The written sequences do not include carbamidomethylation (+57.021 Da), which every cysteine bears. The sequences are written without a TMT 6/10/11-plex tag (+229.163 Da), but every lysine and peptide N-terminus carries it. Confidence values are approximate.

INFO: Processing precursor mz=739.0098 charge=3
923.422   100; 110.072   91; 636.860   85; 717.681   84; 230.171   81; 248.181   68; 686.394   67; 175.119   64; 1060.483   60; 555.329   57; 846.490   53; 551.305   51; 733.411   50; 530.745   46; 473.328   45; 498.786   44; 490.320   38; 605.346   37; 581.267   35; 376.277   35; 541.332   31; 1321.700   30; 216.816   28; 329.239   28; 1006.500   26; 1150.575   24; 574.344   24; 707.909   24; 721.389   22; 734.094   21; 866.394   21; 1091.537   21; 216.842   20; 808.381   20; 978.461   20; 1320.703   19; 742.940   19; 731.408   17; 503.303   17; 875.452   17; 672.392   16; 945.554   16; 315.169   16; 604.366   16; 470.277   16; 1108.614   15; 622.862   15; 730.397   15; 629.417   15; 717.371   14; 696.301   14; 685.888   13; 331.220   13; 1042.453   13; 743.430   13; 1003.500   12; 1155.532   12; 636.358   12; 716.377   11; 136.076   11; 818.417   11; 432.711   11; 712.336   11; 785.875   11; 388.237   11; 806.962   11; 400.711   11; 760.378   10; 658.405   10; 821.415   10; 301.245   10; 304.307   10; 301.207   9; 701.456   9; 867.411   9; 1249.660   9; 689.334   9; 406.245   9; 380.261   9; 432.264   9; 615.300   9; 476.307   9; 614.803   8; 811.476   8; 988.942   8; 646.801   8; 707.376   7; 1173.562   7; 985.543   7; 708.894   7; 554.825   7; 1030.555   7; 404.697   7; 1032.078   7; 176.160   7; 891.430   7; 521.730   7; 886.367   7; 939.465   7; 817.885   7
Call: ASYPCM(ox)SLHGGIDQYDR, very strong, 99%
Mods: oxidation on M6
Elemental formula: C91[13C]4H144N25[15N]O31S2
Error: +1.8 ppm
Source protein: Probable ATP-dependent RNA helicase DDX46 (Ddx46, Q62780)
Position in protein: 642-658
Taxon: Rattus norvegicus
Order taken from the database: P4-C5, M6-S7, G11-I12, Q14-D16
Marked peaks: 110.072 = imm(H), 136.076 = imm(Y), 175.119 = y1, 230.171 = intact tag, 301.207 = b1, 388.237 = b2, 521.730 = y9-H2O++, 530.745 = y9++, 551.305 = b3, 581.267 = y4, 646.801 = b9++, 696.301 = y5, 760.378 = b12++, 808.381 = b5, 817.885 = b13++, 866.394 = y7, 923.422 = y8, 978.461 = b7-CH4SO, 1042.453 = b7, 1060.483 = y9, 1091.537 = b8-CH4SO, 1155.532 = b8, 1173.562 = y10

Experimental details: The analysed material came from Rattus norvegicus. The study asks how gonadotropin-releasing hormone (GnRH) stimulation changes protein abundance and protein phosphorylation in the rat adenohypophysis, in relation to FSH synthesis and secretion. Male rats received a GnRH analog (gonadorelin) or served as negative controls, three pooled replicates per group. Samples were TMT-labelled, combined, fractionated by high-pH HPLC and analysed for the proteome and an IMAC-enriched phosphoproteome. Proteins were subjected to digestion with trypsin. Instrument: Q Exactive HF; fragmentation: HCD.